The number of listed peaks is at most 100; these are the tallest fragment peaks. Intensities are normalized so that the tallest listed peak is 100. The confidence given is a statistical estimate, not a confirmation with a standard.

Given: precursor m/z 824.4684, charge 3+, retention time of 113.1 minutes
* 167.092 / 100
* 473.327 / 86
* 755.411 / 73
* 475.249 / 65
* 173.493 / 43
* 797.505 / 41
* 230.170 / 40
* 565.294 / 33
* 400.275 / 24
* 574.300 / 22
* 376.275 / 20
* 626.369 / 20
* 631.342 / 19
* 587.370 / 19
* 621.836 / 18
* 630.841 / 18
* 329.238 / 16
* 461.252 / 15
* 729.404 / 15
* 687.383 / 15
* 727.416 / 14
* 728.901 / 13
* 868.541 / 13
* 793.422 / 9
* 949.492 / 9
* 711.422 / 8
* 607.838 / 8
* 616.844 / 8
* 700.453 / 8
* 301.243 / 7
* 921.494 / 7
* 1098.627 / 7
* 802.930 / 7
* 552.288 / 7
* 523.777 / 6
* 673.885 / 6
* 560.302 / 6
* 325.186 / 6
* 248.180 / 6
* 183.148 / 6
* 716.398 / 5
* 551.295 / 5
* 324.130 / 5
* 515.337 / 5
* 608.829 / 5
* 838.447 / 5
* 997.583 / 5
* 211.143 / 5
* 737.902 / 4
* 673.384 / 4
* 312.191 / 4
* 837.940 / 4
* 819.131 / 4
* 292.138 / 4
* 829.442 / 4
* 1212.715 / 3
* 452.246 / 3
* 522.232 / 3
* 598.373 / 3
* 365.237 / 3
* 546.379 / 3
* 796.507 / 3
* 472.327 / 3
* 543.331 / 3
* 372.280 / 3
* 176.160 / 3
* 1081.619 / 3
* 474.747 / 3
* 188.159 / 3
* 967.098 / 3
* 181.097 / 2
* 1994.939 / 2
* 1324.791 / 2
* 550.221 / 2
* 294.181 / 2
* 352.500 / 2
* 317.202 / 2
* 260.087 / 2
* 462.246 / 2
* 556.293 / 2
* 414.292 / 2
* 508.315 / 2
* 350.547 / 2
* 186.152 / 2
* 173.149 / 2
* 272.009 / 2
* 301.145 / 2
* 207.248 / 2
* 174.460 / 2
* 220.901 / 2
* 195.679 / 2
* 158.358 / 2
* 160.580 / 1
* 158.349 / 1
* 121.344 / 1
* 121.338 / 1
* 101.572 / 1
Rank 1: [+229.1629]-VAPEEH[+57.0215]PTLLTEAPLNPK[+229.1629]
Certainty: probable, 90%
PTMs: a TMT 6/10/11-plex tag on the N-terminus, carbamidomethylation on H6 and a TMT 6/10/11-plex tag on K18
Chemical formula: C106[13C]8H185N25[15N]2O33
Calculated monoisotopic mass: 2470.3837 Da
Precursor error: -0.1 ppm
Share of listed intensity explained: 68%
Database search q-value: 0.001
Order not fixed by the main ion series: P3-E4
Ion assignments:
183.148,internal PL-CO
211.143,internal PL
230.170,intact tag
292.138,internal H[+57.0215]P
294.181,internal PTL-H2O
301.243,a(1)
312.191,internal PTL
324.130,internal EH[+57.0215]
325.186,internal PLN
329.238,b(1)
372.280,a(2)
376.275,y(1)
400.275,b(2)
473.327,y(2)
475.249,b(6) 2+
522.232,internal EH[+57.0215]PT
523.777,b(7) 2+
550.221,internal PEEH[+57.0215]
565.294,b(8)-H2O 2+
574.300,b(8) 2+
587.370,y(3)
598.373,a(4)
621.836,b(9)-H2O 2+
626.369,b(4)
630.841,b(9) 2+
631.342,b(9) 2+ 13C
687.383,b(10) 2+
700.453,y(4)
727.416,a(5)
728.901,b(11)-H2O 2+
729.404,b(11)-H2O 2+ 13C
737.902,b(11) 2+
755.411,b(5)
793.422,b(12)-H2O 2+
797.505,y(5)
837.940,b(13) 2+
838.447,b(13) 2+ 13C
868.541,y(6)
921.494,a(6)
949.492,b(6)
997.583,y(7)
1098.627,y(8)
1324.791,y(10)

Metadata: The sample analysed here came from Sus scrofa domesticus. Experimental condition: strain: Large White; material: myocardial tissue. Proteins were subjected to digestion with trypsin. How were the spectra acquired? On Orbitrap Fusion, using HCD.